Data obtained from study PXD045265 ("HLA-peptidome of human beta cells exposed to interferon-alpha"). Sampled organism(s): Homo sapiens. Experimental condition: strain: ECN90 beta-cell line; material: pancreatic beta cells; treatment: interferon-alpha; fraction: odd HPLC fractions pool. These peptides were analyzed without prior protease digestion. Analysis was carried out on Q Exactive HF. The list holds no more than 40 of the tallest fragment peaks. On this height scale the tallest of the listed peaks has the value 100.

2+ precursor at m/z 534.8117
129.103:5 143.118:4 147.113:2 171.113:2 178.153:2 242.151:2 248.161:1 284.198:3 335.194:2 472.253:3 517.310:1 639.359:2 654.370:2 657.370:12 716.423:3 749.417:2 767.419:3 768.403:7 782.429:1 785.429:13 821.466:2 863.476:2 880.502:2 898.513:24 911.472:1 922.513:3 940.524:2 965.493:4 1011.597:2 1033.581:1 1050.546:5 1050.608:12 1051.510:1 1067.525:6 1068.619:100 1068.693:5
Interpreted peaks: y1-H2O+ (129.103); a2+ (143.118); y1+ (147.113); b2+ (171.113); y2+ (248.161); b3+ (284.198); y3+ (335.194); y4+ (472.253); y6-H2O+ (639.359); y6+ (657.370); b7-H2O+ (716.423); y7-H2O+ (767.419); y7-NH3+ (768.403); y7+ (785.429); b8+ (821.466); y8-H2O+ (880.502); y8+ (898.513); b9+ (922.513); y9+ (1011.597); prec+ (1068.619)
Ranked matches:
1. GLLQGKHSTK (0.99)
Modifications: none
Precursor mass error: +0.1 ppm
Cleavages seen: 8 of 9
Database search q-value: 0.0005
Protein's organism: Homo sapiens
Order not fixed by the main ion series: G5-K6
Likely interfering peptide: SAEQHQRTL/2 at m/z 535.27, with y4+ (517.310); y5+ (654.370); y6+ (782.429); y7+ (911.472)